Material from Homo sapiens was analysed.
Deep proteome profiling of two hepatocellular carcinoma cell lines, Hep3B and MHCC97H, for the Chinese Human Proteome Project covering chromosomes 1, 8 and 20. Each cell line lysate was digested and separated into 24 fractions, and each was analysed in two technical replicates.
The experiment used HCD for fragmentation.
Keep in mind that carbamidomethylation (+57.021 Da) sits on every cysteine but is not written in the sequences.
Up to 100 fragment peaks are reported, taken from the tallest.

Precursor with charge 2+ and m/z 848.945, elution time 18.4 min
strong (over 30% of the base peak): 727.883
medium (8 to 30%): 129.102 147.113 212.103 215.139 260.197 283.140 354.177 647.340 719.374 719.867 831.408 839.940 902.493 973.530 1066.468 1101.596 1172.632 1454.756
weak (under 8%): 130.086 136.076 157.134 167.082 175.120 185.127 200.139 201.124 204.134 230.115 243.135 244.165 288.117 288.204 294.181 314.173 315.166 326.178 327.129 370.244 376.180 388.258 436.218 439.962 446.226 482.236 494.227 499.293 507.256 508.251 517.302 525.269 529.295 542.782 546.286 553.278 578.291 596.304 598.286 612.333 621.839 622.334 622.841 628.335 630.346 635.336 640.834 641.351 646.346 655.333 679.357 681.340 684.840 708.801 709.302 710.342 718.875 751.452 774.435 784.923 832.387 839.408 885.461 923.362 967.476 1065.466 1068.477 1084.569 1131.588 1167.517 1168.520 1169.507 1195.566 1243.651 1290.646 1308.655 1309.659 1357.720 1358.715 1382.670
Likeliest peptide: ELPNAAQAQKEEQLK (confident)
Mods: none | Elemental formula: C72H121N21O26 | Residues whose order the peaks leave open: E1-L2
Ion assignments:
ion	m/z
y(1)-H2O	129.102
y(1)-NH3	130.086
y(1)	147.113
internal PN	212.103
a(2)	215.139
b(2)	243.135
y(2)	260.197
internal PNA	283.140
internal PNAA	354.177
y(3)-H2O	370.244
y(3)	388.258
b(4)-H2O	436.218
internal PNAAQ	482.236
y(4)-H2O	499.293
b(5)-H2O	507.256
y(4)	517.302
b(5)	525.269
y(9)-NH3²⁺	542.782
b(6)-H2O	578.291
b(6)	596.304
y(11)²⁺	622.334
y(11)²⁺ M+1	622.841
y(5)-H2O	628.335
y(5)	646.346
b(12)²⁺	655.333
y(12)²⁺	679.357
b(13)-H2O²⁺	710.342
y(13)-H2O²⁺	718.875
y(13)-NH3²⁺	719.374
y(13)²⁺	727.883
y(6)	774.435
p-H2O²⁺	839.940
y(7)-NH3	885.461
y(7)	902.493
y(8)	973.530
y(9)-NH3	1084.569
y(9)	1101.596
y(10)	1172.632
y(11)	1243.651
b(12)	1309.659
y(12)	1357.720
y(12) M+1	1358.715
y(13)	1454.756